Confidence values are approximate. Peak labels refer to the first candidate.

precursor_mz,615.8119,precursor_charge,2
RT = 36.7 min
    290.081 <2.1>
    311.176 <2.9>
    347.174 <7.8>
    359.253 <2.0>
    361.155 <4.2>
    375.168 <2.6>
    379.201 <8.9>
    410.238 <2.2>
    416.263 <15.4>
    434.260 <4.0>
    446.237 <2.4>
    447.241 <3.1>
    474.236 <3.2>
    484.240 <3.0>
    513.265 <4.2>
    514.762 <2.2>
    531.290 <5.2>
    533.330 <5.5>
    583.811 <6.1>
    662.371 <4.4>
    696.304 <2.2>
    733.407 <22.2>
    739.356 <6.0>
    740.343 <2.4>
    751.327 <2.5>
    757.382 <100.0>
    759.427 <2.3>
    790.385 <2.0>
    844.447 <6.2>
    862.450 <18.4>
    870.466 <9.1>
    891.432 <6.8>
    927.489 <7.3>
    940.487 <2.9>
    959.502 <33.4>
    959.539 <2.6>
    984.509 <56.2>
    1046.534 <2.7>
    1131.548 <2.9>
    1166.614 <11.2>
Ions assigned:
y4 416.263
y5 +D 531.290
y7 +PE 757.382
y7++ 379.201
y8 +L 870.466
y9 +G 927.489
y10 +G 984.509
y11 +M[Oxidation] 1131.548
b4 361.155
b5 +L 474.236
y10-NH3++ 484.240
b5-CH4SO 410.238
parent-CH4SO++ 583.811
int. M[Oxidation]GGL 375.168
Suggested sequence: VM[Oxidation]GGLPEDGLAR
Reliability: 0.99
Other contenders: n/a
Modifications: oxidation on M2; Chemical formula: C51H87N15O18S; Theoretical neutral mass: 1229.6074 Da; Mass error: +1.5 ppm; Intensity explained: 58%; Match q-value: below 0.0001

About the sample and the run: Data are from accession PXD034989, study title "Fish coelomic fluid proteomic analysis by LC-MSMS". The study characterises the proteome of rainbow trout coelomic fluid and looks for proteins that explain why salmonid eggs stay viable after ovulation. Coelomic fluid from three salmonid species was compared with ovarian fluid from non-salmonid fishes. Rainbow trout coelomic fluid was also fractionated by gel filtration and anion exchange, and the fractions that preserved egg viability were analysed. Digest: trypsin. Data acquired on timsTOF Pro.